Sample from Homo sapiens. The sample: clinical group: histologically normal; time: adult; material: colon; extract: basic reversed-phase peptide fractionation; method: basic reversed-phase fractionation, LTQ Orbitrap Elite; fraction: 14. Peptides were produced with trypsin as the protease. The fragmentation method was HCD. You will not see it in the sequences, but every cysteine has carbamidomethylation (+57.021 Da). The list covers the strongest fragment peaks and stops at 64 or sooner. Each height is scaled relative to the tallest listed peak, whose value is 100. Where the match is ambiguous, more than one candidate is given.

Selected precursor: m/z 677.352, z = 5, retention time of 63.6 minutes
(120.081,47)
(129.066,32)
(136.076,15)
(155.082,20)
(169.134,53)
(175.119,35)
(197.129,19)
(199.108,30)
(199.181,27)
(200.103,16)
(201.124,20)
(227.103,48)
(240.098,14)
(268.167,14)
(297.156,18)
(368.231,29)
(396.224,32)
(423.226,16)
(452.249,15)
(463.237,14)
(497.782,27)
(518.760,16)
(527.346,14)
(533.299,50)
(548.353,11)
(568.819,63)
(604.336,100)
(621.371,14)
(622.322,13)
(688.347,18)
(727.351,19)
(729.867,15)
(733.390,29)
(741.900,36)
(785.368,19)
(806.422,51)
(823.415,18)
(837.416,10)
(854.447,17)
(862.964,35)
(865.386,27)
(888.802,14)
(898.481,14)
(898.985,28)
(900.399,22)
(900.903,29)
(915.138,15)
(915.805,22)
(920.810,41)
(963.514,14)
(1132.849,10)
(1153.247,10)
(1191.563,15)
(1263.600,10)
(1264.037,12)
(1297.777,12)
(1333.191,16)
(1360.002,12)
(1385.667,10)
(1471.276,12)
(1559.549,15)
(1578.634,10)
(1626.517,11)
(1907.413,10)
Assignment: AGAPVPEPPKEEQQQALEQFAAAAAHSTPVRR at M+1
Confidence in the match: 90%
PTMs: none
Calculated mass: 3380.7225 Da
Share of listed intensity explained: 63%
Source protein: Band 4.1-like protein 3 (EPB41L3, Q9Y2J2)
Position in protein: 29-60
Observed mass: 3381.724 Da (M+1 peak)
Residues whose order the peaks leave open: A1-G2, P6-E7, P8-Q14, A24-T28, P29-R31
Peak assignments:
(120.081,47) [immonium F]
(129.066,32) [b2]
(136.076,15) [n/a]
(155.082,20) [n/a]
(169.134,53) [internal PV-28]
(175.119,35) [y1]
(197.129,19) [internal PV]
(199.108,30) [internal TP]
(199.181,27) [n/a]
(200.103,16) [b3]
(201.124,20) [n/a]
(227.103,48) [internal PE]
(240.098,14) [n/a]
(268.167,14) [internal APV]
(297.156,18) [b4]
(368.231,29) [a5]
(396.224,32) [b5]
(423.226,16) [internal PVPE]
(452.249,15) [y13^3]
(463.237,14) [n/a]
(497.782,27) [y9^2]
(518.760,16) [n/a]
(527.346,14) [y4]
(533.299,50) [y10^2]
(548.353,11) [n/a]
(568.819,63) [y11^2]
(604.336,100) [y12^2]
(621.371,14) [n/a]
(622.322,13) [b7]
(688.347,18) [n/a]
(727.351,19) [n/a]
(729.867,15) [b14^2]
(733.390,29) [y14-17^2]
(741.900,36) [y14^2]
(785.368,19) [n/a]
(806.422,51) [y15^2]
(823.415,18) [n/a]
(837.416,10) [n/a]
(854.447,17) [y16-17^2]
(862.964,35) [y16^2]
(865.386,27) [n/a]
(888.802,14) [n/a]
(898.481,14) [y17^2]
(898.985,28) [y17^2 iso1]
(900.399,22) [n/a]
(900.903,29) [n/a]
(915.138,15) [n/a]
(915.805,22) [n/a]
(920.810,41) [y25^3]
(963.514,14) [n/a]
(1132.849,10) [n/a]
(1153.247,10) [n/a]
(1191.563,15) [n/a]
(1263.600,10) [n/a]
(1264.037,12) [n/a]
(1297.777,12) [n/a]
(1333.191,16) [n/a]
(1360.002,12) [n/a]
(1385.667,10) [n/a]
(1471.276,12) [n/a]
(1559.549,15) [n/a]
(1578.634,10) [n/a]
(1626.517,11) [n/a]
(1907.413,10) [n/a]